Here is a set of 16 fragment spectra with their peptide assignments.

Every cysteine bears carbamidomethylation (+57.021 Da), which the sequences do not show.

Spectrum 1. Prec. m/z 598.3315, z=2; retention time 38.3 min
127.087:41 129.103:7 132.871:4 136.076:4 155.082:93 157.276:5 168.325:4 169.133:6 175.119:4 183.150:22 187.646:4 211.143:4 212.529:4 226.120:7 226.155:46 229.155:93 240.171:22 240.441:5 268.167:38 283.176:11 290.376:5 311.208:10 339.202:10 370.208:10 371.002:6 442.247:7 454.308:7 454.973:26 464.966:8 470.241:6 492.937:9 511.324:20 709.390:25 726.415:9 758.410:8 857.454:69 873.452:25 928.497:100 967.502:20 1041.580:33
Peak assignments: a2 127.087; b2 155.082; y2-H2O 211.143; int PK 226.155; y2 229.155; a3 240.171; b3 268.167; int GPK 283.176; a4 311.208; b4 339.202; int SGPK 370.208; a5 442.247; y4 454.308; b5 470.241; y5 511.324; y7-NH3 709.390; y7 726.415; y8 857.454; y9 928.497; b10 967.502; y10 1041.580
Possible identities:
1) GPIAMQSGPKPL	high
Theoretical neutral mass: 1194.6431 Da | Organism: Homo sapiens

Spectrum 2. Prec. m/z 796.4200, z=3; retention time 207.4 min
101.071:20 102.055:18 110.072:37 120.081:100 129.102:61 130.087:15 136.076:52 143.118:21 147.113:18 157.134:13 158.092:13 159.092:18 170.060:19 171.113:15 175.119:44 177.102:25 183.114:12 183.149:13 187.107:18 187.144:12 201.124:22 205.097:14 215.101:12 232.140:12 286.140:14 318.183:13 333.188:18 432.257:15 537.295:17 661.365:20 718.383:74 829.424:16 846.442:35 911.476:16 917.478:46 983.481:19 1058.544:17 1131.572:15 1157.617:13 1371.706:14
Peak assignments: Imm-Q 101.071; Imm-H 110.072; Imm-F 120.081; int VA-CO 143.118; y1-NH3 158.092; int VA 171.113; y1 175.119; a2 177.102; int VT-H2O 183.114; int VD-CO 187.107; int VT 201.124; b2 205.097; int VD 215.101; y2 232.140; int DVA 286.140; b3 318.183; y3 333.188; y4 432.257; y6 661.365; y7 718.383; y8-NH3 829.424; y8 846.442; b9 911.476; y9 917.478; b10 1058.544; y11 1131.572; b11 1157.617; b13 1371.706
Possible identities:
1) GFIANVAHTFVVDVAQGTQVTGR	high
Theoretical neutral mass: 2386.2393 Da | Organism: Homo sapiens

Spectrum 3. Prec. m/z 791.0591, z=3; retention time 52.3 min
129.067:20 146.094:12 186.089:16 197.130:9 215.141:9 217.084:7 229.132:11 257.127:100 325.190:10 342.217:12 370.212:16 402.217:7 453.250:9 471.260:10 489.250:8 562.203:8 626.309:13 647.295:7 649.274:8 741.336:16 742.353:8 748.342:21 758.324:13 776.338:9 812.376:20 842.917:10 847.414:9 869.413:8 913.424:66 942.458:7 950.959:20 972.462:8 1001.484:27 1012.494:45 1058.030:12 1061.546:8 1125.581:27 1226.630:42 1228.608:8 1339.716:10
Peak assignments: b2 129.067; int GQ 186.089; int LT-H2O 197.130; int LT 215.141; int SE 217.084; a3 229.132; b3 257.127; a4 342.217; b4 370.212; y3 402.217; b5-H2O 453.250; b5 471.260; y4 489.250; y5 626.309; y6 741.336; y7 812.376; y15 2+ 842.917; y8 913.424; y17 2+ 950.959; y18 2+ 1001.484; y9 1012.494; y19 2+ 1058.030; y10 1125.581; y11 1226.630; y12 1339.716
Possible identities:
1) AGQLTSEEDTLTLVTADHSHVF	high
Theoretical neutral mass: 2370.1339 Da | Organism: Homo sapiens

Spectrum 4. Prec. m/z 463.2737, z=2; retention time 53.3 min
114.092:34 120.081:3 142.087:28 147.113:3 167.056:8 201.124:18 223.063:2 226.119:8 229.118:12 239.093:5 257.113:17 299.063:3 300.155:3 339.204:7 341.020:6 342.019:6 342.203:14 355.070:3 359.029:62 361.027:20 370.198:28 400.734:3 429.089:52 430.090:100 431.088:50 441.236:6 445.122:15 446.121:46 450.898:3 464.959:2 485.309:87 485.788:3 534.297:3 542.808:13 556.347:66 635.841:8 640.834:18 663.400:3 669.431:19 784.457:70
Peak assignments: a1 114.092; b1 142.087; y1 147.113; int PQ 226.119; a2 229.118; b2 257.113; int DLA 300.155; int PQL 339.204; a3 342.203; b3 370.198; b4 441.236; y4 485.309; y5 556.347; y6 669.431; y7 784.457
Possible identities:
1) [Acetyl]-VDLAPQLK	high
Theoretical neutral mass: 924.5280 Da | Organism: Homo sapiens

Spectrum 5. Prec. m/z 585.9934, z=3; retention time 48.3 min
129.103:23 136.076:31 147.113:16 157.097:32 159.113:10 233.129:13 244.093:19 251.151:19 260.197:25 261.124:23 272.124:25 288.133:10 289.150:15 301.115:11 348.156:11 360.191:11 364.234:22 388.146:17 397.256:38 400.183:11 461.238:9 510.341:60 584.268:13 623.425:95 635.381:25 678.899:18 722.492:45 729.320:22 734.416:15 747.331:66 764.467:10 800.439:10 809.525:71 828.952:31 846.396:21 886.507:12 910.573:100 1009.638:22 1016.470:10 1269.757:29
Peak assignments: a2 129.103; Imm-Y 136.076; y1 147.113; b2 157.097; int PY-CO 233.129; int DQ 244.093; int LH 251.151; y2 260.197; int PY 261.124; b3 272.124; int GDQ 301.115; int SPY 348.156; int PYV 360.191; int ILH 364.234; int GDQS 388.146; y3 397.256; b4 400.183; int PYVT 461.238; y4 510.341; b6 584.268; y5 623.425; y11 2+ 635.381; y12 2+ 678.899; y6 722.492; b7-H2O 729.320; y13-NH3 2+ 734.416; b7 747.331; y14 2+ 800.439; y7 809.525; y15 2+ 828.952; b8 846.396; y8 910.573; y9 1009.638; b10-H2O 1016.470; y11 1269.757
Possible identities:
1) VGDQSPYVTSVILHIK	high
Theoretical neutral mass: 1754.9567 Da | Organism: Homo sapiens

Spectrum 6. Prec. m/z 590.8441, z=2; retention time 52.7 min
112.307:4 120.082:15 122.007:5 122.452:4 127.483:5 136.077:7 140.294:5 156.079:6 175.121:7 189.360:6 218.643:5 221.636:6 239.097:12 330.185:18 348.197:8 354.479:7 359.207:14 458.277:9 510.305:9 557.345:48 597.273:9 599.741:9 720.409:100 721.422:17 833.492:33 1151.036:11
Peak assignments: Imm-F 120.082; Imm-Y 136.077; y1 175.121; b3-H2O 330.185; b3 348.197; y3 359.207; y4 458.277; y5 557.345; y6 720.409; y7 833.492
Possible identities:
1) FSILYVVPSR	high
Theoretical neutral mass: 1179.6652 Da | Organism: Homo sapiens

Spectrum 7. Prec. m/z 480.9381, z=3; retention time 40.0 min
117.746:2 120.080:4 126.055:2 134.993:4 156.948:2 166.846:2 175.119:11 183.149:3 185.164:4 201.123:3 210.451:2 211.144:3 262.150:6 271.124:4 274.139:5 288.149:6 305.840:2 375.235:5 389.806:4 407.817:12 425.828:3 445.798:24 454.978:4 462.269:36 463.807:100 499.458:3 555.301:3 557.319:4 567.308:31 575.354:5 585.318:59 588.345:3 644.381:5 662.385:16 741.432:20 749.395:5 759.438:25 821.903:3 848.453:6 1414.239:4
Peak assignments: y1 175.119; int PL-CO 183.149; int LS 201.123; int PL 211.144; y2 262.150; b2-NH3 271.124; b2 288.149; y3 375.235; y4 462.269; b5-H2O 567.308; y5 575.354; b5 585.318; y6-H2O 644.381; y6 662.385; y7-H2O 741.432; y7 759.438; b8-H2O 848.453
Possible identities:
1) MRPLSPPSLSLSR	high
Theoretical neutral mass: 1439.7919 Da | Organism: Homo sapiens

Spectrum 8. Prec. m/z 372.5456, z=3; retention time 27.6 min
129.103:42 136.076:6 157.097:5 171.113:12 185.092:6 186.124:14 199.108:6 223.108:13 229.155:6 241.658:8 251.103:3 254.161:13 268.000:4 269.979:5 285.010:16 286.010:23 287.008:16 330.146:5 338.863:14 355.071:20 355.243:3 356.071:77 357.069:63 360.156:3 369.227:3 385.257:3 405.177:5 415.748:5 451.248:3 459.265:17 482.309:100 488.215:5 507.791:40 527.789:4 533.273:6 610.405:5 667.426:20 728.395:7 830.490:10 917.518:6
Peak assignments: Imm-Y 136.076; int PS-CO 157.097; a2 171.113; int PS 185.092; int GK 186.124; b2 199.108; int SY-CO 223.108; y2 229.155; y4 2+ 241.658; int SY 251.103; int PR 254.161; y9 3+ 338.863; y3 385.257; int PSYG 405.177; y7 2+ 415.748; y8 2+ 459.265; y4 482.309; b5-H2O 488.215; y9 2+ 507.791; int PSYGK 533.273; y5 610.405; y6 667.426; y7 830.490; y8 917.518
Possible identities:
1) TPSYGKPRPL	high
Theoretical neutral mass: 1114.6135 Da

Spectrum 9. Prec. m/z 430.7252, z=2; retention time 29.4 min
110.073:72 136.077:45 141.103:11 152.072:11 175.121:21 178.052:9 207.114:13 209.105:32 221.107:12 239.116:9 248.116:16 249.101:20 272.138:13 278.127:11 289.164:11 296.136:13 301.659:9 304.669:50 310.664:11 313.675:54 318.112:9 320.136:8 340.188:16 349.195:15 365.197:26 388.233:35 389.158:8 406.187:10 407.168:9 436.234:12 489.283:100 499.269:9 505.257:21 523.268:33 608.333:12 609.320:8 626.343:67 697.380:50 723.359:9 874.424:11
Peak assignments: Imm-H 110.073; Imm-Y 136.077; y1 175.121; a2 207.114; int AH 209.105; int HT-H2O 221.107; int HT 239.116; y2-NH3 272.138; y2 289.164; y5-H2O 2+ 304.669; y5 2+ 313.675; y6-H2O 2+ 340.188; y6 2+ 349.195; y3 388.233; y4 489.283; y5-H2O 608.333; y5-NH3 609.320; y5 626.343; y6 697.380
Possible identities:
1) YAHTVNR	high
Theoretical neutral mass: 859.4300 Da

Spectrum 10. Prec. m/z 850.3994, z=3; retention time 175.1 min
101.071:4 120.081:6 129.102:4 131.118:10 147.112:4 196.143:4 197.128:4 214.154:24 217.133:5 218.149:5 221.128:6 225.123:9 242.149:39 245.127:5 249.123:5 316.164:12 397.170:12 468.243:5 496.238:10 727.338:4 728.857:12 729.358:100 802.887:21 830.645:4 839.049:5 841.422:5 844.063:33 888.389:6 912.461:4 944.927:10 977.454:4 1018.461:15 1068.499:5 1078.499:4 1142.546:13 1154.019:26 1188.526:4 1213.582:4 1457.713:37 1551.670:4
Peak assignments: a1 101.071; Imm-F 120.081; y1-H2O 129.102; y1 147.112; a2 214.154; y2 218.149; b2-NH3 225.123; b2 242.149; b4-NH3 397.170; b5-NH3 496.238; b13-NH3 2+ 727.338; prec-H2O 3+ 844.063; y15 2+ 888.389; y16 2+ 944.927; y8 977.454; y17 2+ 1018.461; y9 1078.499; y20 2+ 1154.019; y13 1551.670
Possible identities:
1) QIGDVFISHSQEETQEMLEEAK via the M+1 peak	fairly high
Theoretical neutral mass: 2547.1799 Da | Organism: Homo sapiens

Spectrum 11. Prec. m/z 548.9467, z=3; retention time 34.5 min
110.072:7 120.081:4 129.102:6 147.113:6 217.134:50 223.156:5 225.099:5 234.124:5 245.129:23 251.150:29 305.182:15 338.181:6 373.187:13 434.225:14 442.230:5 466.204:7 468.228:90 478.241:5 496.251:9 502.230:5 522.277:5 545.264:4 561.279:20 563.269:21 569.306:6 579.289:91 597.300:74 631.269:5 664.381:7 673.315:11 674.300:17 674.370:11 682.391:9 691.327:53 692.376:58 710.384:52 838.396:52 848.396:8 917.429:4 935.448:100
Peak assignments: Imm-H 110.072; Imm-F 120.081; y1-H2O 129.102; y1 147.113; int PF-CO 217.134; a2 223.156; int HS 225.099; int PF 245.129; b2 251.150; y3 305.182; b3 338.181; int PFQ 373.187; y4 434.225; y8 2+ 468.228; b5-H2O 478.241; b5 496.251; int PFQE 502.230; y5 563.269; a6 569.306; b6-H2O 579.289; b6 597.300; int PFQEE 631.269; y6-H2O 673.315; y6-NH3 674.300; a7 682.391; y6 691.327; b7-H2O 692.376; b7 710.384; y7 838.396; y8-H2O 917.429; y8 935.448
Possible identities:
1) LHSSATIPFQEEGTK	high
Theoretical neutral mass: 1643.8155 Da | Organism: Homo sapiens

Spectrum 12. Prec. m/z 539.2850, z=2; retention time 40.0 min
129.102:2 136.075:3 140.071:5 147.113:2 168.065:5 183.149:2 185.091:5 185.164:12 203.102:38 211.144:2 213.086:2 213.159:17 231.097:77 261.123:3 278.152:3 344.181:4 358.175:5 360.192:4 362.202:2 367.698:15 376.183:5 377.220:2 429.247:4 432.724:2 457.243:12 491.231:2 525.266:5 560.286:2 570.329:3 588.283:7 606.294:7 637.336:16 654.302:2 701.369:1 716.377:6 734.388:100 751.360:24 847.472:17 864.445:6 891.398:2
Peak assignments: y1-H2O 129.102; Imm-Y 136.075; y1 147.113; int IP-CO 183.149; a2 203.102; int IP 211.144; b2-H2O 213.086; b2 231.097; y2-NH3 261.123; y2 278.152; b3 344.181; int PPY 358.175; y3-NH3 360.192; y6 2+ 367.698; y3 377.220; int PPYV 457.243; int PYVM 491.231; int PPYVM 588.283; y5 637.336; y6 734.388; y7 847.472
Possible identities:
1) TEIPPYVMK	high
Theoretical neutral mass: 1076.5576 Da | Organism: Homo sapiens

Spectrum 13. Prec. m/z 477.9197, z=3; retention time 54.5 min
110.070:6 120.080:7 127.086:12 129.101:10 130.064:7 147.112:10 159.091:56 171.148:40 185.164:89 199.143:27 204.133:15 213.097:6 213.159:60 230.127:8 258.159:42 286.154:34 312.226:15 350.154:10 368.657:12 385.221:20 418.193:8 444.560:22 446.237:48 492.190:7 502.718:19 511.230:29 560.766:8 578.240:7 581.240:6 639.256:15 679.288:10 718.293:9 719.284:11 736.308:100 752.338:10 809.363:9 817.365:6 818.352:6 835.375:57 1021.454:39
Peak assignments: Imm-H 110.070; Imm-W 159.091; int VV-CO 171.148; a2 185.164; int VV 199.143; y2 213.097; b2 213.159; int VW-CO 258.159; int VW 286.154; b3 312.226; y3 350.154; y7 2+ 368.657; int VVW 385.221; y8 2+ 418.193; y9-NH3 2+ 502.718; y9 2+ 511.230; y10 2+ 560.766; y5 578.240; y6 679.288; y7-H2O 718.293; y7-NH3 719.284; y7 736.308; y8-H2O 817.365; y8-NH3 818.352; y8 835.375; y9 1021.454
Possible identities:
1) IVVVWVGTNNHGH	high
Theoretical neutral mass: 1430.7419 Da | Organism: Homo sapiens

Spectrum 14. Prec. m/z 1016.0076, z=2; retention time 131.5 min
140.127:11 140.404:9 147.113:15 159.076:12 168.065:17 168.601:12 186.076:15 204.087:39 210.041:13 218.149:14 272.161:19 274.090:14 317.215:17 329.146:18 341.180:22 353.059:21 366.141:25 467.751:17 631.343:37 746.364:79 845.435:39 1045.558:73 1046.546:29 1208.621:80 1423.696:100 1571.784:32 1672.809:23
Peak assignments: y1 147.113; int GT 159.076; y2 218.149; b3 272.161; y3 317.215; b4-H2O 341.180; y6 631.343; y7 746.364; y8 845.435; y10 1045.558; y11 1208.621; y13 1423.696
Possible identities:
1) LGTSTFSQYTVVDENAVAK via the M+1 peak	fairly high
Theoretical neutral mass: 2029.0004 Da | Organism: Homo sapiens

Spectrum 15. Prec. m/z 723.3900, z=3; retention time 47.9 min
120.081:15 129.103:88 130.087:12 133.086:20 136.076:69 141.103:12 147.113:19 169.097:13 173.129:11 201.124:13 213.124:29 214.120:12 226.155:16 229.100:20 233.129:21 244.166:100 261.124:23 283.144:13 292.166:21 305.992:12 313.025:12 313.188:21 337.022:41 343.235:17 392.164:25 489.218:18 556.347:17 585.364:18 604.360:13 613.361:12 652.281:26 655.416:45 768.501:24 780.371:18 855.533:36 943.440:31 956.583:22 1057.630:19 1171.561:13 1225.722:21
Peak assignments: y1-H2O 129.103; y1-NH3 130.087; Imm-Y 136.076; int PA-CO 141.103; y1 147.113; int PA 169.097; int SL-CO 173.129; int SL 201.124; int VN 214.120; y2-H2O 226.155; int PM 229.100; int PY-CO 233.129; y2 244.166; int PY 261.124; b2 292.166; int VNV 313.188; y3 343.235; int YPM 392.164; int PYPM 489.218; y5 556.347; y12-H2O 2+ 604.360; y12 2+ 613.361; int PYPMY 652.281; y6 655.416; y7 768.501; b6 780.371; y8 855.533; b7 943.440; y9 956.583; y10 1057.630; y12 1225.722
Possible identities:
1) YKPYPMYPATTSLVNVVPK	high
Theoretical neutral mass: 2167.1387 Da | Organism: Homo sapiens

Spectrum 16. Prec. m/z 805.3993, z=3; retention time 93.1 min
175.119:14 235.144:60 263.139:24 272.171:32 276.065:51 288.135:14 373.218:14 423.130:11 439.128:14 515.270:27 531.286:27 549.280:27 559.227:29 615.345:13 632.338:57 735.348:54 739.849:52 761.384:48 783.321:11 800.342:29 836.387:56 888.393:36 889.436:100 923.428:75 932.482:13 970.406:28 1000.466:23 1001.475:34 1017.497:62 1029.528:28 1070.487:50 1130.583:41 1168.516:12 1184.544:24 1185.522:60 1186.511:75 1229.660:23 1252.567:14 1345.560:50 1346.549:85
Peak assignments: y1 175.119; y2 272.171; y3 373.218; y5 531.286; y6 632.338; y7 761.384; b7-NH3 783.321; b7 800.342; y8 889.436; b9-H2O 970.406; y9-NH3 1000.466; y9-NH3 iso1 1001.475; y9 1017.497; y10 1130.583; b11 1184.544; y11 1229.660
Possible identities:
1) AVEENQESTPVVIQQETTGTPR via the M+1 peak	fairly high
Theoretical neutral mass: 2412.1769 Da | Organism: Homo sapiens

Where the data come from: Sample organism: Homo sapiens. MS/MS fragmentation: HCD.